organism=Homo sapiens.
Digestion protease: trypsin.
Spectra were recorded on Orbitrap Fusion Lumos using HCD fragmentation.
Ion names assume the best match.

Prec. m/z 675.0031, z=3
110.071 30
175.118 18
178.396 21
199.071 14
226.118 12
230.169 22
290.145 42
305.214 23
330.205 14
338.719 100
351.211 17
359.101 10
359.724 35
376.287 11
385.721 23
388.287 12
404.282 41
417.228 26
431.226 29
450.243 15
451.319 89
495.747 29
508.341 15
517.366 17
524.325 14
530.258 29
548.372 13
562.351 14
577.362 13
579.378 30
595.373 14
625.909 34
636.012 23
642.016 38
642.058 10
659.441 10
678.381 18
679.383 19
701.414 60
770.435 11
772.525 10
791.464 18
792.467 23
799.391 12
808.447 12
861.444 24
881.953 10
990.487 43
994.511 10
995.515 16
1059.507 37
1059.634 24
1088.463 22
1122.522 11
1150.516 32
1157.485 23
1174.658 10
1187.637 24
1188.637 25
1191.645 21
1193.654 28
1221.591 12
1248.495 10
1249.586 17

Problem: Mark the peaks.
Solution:
305.214: whole tag
330.205: y3-NH3^2+
338.719: y3^2+
376.287: a1
404.282: b1
451.319: y1
517.366: b2
562.351: y2-NH3
579.378: y2
701.414: b4-H3PO4
799.391: b4
861.444: b5-H3PO4
990.487: b6-H3PO4
1088.463: b6
1150.516: b7-H3PO4
1248.495: b7
1249.586: b8-H3PO4

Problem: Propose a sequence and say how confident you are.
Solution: [+304.2071]-VIS[+79.9663]DC[+57.0215]EC[+57.0215]VPQK[+304.2071] (very high)
Probably co-isolated: [+304.2071]-QLLLTADDR (2+, m/z 674.89): y1 175.118, y2 290.145, b3 659.441, b4 772.525, b7 1059.634, b8 1174.658